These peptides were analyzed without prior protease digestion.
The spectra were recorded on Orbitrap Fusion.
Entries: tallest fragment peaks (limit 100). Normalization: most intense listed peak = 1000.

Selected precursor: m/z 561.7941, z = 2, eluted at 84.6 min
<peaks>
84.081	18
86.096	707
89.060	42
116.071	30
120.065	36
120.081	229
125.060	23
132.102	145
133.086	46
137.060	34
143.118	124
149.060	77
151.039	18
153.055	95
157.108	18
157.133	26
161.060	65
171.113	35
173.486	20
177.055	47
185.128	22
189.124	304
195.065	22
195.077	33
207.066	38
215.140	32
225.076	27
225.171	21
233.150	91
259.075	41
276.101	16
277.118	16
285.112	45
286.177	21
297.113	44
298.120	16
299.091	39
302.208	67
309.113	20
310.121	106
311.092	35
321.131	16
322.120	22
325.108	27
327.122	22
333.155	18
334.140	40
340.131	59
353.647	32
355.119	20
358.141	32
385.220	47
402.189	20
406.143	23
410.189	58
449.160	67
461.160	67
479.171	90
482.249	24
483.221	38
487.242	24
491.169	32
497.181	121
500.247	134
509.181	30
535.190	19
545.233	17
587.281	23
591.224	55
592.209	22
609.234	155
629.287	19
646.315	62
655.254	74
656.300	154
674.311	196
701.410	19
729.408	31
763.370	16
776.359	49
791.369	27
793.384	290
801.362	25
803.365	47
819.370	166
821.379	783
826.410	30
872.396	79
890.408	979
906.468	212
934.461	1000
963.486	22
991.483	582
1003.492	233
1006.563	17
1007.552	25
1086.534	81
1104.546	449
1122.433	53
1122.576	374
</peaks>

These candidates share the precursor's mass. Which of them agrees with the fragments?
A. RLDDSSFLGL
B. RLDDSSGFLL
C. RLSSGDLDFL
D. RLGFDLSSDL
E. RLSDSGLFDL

RLDDSSFLGL, option A. A count of matched b and y ions gives 10 for A, 6 for B, 2 for C, 2 for D and 2 for E.

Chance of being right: 0.99
Assigned peaks: 86.096 is Imm-L/I, 120.081 is Imm-F, 132.102 is y_1, 171.113 is y_2-H2O, 189.124 is y_2, 302.208 is y_3, 385.220 is b_3, 402.189 is b_7-H2O 2+, 483.221 is b_4-NH3, 487.242 is b_9-H2O 2+, 500.247 is b_4, 587.281 is b_5, 646.315 is a_6, 656.300 is b_6-H2O, 674.311 is b_6, 793.384 is a_7, 803.365 is b_7-H2O, 821.379 is b_7, 906.468 is a_8, 934.461 is b_8, 963.486 is a_9, 991.483 is b_9, 1122.576 is prec